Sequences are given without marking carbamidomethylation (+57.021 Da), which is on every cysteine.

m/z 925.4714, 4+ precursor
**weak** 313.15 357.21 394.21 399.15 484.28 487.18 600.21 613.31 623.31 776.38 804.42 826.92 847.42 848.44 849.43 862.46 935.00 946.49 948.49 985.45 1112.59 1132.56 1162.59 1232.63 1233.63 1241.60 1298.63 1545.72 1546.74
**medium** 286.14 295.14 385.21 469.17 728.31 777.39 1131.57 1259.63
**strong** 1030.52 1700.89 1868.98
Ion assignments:
286.14  b3
313.15  internal-PGAS
357.21  a4
385.21  b4
394.21  y7-17^2
484.28  b5
804.42  y7
826.92  y17-18^2
1030.52  y9
1131.57  y10
1259.63  y12
Assignment: GLDVVCIEATEIKEDGSIVPGASVGATPELVQMADK, probability 60%
Precursor neutral mass: 3697.856 Da

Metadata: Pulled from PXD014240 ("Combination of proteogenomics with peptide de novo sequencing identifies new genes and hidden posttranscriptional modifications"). The sample was taken from Sordaria macrospora. Recorded for this sample: strain: R19027 (wild type); genotype: wild type; genome: PRJNA391581; material: mycelium; time: 7 days; medium: BMM liquid medium; method: trypsin digestion, pH 8. The enzyme used for digestion was trypsin.